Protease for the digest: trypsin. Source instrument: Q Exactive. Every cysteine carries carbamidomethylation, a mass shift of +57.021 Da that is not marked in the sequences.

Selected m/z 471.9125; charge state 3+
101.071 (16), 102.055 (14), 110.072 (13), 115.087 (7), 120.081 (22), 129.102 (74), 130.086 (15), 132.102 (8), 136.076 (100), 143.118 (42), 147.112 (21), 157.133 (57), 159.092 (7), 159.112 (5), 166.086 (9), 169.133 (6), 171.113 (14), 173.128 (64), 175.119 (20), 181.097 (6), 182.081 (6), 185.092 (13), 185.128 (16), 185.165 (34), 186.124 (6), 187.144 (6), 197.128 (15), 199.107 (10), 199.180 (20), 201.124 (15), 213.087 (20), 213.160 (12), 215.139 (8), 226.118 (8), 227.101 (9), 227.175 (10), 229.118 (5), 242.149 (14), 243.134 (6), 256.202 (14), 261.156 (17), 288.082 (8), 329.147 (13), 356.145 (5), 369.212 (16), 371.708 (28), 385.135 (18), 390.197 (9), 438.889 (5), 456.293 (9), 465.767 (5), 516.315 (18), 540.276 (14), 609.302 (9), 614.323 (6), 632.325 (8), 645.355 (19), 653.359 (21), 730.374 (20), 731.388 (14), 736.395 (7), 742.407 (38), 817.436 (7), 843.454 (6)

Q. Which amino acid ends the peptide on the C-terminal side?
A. K, lysine.

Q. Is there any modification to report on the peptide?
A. No reportable modification.

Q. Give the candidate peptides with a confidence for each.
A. VPDGDLGKEIENK
Reliability: very strong, 99%

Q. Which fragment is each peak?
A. {"y1-H2O": 129.102, "y6-H2O": 742.407, "y6-H2O^2+": 371.708, "y1": 147.112, "y2": 261.156, "y1-NH3": 130.086, "b2": 197.128, "immonium E": 102.055, "y11^2+": 609.302, "y3": 390.197, "y5": 632.325, "y7": 817.436, "a2": 169.133, "y8^2+": 465.767, "y12^3+": 438.889}